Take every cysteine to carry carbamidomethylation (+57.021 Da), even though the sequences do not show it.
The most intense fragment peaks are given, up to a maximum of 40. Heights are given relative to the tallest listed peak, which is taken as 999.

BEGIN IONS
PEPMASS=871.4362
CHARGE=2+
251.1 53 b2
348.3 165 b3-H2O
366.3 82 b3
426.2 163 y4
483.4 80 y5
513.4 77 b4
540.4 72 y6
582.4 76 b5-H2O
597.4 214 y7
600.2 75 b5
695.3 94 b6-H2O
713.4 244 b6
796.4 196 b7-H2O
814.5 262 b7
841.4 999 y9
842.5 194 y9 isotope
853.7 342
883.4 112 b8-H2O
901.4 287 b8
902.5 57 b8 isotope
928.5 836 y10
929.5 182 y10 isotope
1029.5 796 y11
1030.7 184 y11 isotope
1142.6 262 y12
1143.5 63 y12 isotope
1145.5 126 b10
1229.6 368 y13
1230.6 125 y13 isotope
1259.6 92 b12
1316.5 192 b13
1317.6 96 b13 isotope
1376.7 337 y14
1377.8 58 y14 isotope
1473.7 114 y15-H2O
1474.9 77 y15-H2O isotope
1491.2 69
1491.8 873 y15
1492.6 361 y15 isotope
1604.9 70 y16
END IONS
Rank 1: HIDFSLTSPFGGGPPGR (confidence 0.99)
Modifications: none | Monoisotopic mass: 1740.8584 Da | Neutral mass: 1740.858 Da | Residues the ladder does not order: P9-F10, P14-R17

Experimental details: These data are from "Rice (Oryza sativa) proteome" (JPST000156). Taxon: Oryza sativa. Sample conditions: material: undifferentiated cultured cells; extract: tryptic digest. Proteolysis was carried out with trypsin. Acquisition was done on LTQ Orbitrap. Fragment masses are of low resolution, good to about 0.5 m/z.